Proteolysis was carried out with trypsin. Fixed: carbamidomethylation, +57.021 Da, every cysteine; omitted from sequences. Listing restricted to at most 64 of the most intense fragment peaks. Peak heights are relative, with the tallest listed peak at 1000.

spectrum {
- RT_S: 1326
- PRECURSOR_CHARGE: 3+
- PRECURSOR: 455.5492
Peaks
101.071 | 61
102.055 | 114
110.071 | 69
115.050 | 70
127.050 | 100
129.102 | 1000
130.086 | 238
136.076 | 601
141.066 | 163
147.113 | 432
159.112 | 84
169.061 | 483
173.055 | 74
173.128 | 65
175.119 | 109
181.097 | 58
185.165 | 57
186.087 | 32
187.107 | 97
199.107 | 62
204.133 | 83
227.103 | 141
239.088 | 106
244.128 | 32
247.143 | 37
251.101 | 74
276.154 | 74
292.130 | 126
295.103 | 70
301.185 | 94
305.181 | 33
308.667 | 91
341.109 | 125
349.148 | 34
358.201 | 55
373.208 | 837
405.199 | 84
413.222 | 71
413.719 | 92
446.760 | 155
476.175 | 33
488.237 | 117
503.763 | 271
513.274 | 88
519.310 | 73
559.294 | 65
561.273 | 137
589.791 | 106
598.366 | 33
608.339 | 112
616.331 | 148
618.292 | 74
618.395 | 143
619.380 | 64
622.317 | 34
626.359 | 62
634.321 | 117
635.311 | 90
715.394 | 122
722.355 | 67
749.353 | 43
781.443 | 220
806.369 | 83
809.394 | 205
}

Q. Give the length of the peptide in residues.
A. 12 amino acid residues.

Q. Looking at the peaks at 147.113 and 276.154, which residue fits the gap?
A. With a residue mass of 129.043, glutamate (E) matches the gap of 129.041.

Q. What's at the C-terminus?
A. Lysine, i.e. K.

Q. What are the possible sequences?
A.
  EGGDYQVKDPEK [high, 99%]

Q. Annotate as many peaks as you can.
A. [(129.102, "y1-H2O"), (373.208, "y3"), (136.076, "imm(Y)"), (169.061, "b2-H2O"), (147.113, "y1"), (503.763, "y8(2+)"), (130.086, "y1-NH3"), (616.331, "y5"), (227.103, "internal-PE"), (561.273, "y9(2+)"), (292.130, "internal-YQ"), (341.109, "b4-H2O"), (715.394, "y6"), (488.237, "y4"), (102.055, "a1"), (589.791, "y10(2+)"), (187.107, "y3(2+)"), (413.719, "y7-NH3(2+)"), (308.667, "y5(2+)"), (173.055, "internal-GD"), (276.154, "y2"), (618.292, "y11(2+)"), (413.222, "y7-H2O(2+)"), (115.050, "internal-GG"), (199.107, "internal-PE-CO"), (101.071, "imm(Q)"), (358.201, "y6(2+)"), (244.128, "internal-KD")]

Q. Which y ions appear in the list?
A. y1, y2, y3, y4, y5, y6, y8, y9, y10 and y11.

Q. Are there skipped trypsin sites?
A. n = 1; after K8.

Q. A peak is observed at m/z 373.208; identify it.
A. For m/z 373.208, the assignment is y3: the last 3 residues (PEK), charge 1+.

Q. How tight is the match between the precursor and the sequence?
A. Error +0.1 ppm vs. calculated m/z 455.5491.